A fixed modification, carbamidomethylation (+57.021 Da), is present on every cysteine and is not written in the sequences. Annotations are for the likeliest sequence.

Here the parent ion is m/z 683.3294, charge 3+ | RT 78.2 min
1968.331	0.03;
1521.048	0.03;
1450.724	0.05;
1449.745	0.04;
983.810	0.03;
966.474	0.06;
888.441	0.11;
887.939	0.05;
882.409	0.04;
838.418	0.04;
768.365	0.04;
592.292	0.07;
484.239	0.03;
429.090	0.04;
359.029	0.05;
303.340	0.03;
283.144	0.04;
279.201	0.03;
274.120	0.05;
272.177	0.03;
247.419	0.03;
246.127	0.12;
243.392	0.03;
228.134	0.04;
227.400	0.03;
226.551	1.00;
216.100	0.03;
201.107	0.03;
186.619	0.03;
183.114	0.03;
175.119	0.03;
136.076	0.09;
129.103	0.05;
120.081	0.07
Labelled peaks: 175.119 [y1 +R], 966.474 [y8], 1449.745 [y12], 887.939 [y15++ +PPM], 592.292 [y15+++], 274.120 [b2 +CL], 882.409 [b7], 246.127 [a2]
First choice: CLPPMPWSIPDHELEAR
P(correct): 0.90
PTMs: only the fixed ones
Theoretical neutral mass: 2046.9656 Da
Precursor error: +0.4 ppm
Explained intensity: 19%
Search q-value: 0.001
Neutral mass: 2046.966 Da
Order not shown by the fragments: C1-L2, P3-M5, P6-W7, S8-I9, P10-A16

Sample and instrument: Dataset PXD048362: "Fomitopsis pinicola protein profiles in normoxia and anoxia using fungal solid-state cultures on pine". The sample originates from Fomitopsis pinicola. Digested with trypsin. Acquisition instrument: Orbitrap Exploris 480.